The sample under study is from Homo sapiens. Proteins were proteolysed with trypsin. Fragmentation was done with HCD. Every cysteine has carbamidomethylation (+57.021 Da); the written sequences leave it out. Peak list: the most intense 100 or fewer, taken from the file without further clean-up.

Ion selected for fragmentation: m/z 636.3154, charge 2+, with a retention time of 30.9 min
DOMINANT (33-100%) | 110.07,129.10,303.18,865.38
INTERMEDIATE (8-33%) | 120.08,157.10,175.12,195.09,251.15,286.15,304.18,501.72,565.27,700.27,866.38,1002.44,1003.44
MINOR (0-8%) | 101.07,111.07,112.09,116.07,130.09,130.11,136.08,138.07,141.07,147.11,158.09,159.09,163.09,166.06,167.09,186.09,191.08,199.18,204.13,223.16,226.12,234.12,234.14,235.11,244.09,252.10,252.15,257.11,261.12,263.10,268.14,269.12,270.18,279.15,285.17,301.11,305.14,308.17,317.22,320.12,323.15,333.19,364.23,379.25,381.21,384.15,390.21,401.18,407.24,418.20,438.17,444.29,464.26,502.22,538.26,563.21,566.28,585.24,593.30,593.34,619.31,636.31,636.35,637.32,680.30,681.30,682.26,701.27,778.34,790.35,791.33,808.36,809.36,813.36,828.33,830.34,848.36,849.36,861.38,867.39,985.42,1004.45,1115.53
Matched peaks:
101.07: Q immonium
110.07: H immonium
111.07: H immonium isotope
112.09: R-NH3 immonium
120.08: F immonium
129.10: a1
130.11: a1 isotope
157.10: b1
158.09: y1-NH3
167.09: int(HG-CO)
175.12: y1
186.09: int(GQ)
195.09: int(HG)
223.16: int(IH-CO)
235.11: int(DF-CO)
244.09: int(QD)
251.15: int(IH)
252.15: int(IH) isotope
263.10: int(DF)
270.18: b2
285.17: y2-H2O
286.15: y2-NH3
301.11: int(GQD)
303.18: y2
304.18: y2 isotope
308.17: int(IHG)
323.15: int(HGQ)
379.25: a3
401.18: y3-NH3
407.24: b3
418.20: y3
438.17: int(HGQD)
464.26: b4
501.72: y8++
502.22: y8++ isotope
565.27: y4
566.28: y4 isotope
680.30: y5
681.30: y5 isotope
790.35: y6-H2O
791.33: y6-NH3
808.36: y6
809.36: y6 isotope
848.36: y7-NH3
849.36: y7-NH3 isotope
865.38: y7
866.38: y7 isotope
867.39: y7 2nd isotope
985.42: y8-NH3
1002.44: y8
1003.44: y8 isotope
1004.45: y8 2nd isotope
1115.53: y9
Plausible peptides: {"[+43.0058]-IIHGQDFDQR": "confident, 99%"}
Monoisotopic mass: 1270.6054 Da | Mass error: +8.5 ppm | Intensity explained: 80% | Species: Homo sapiens | Order not fixed by the main ion series: none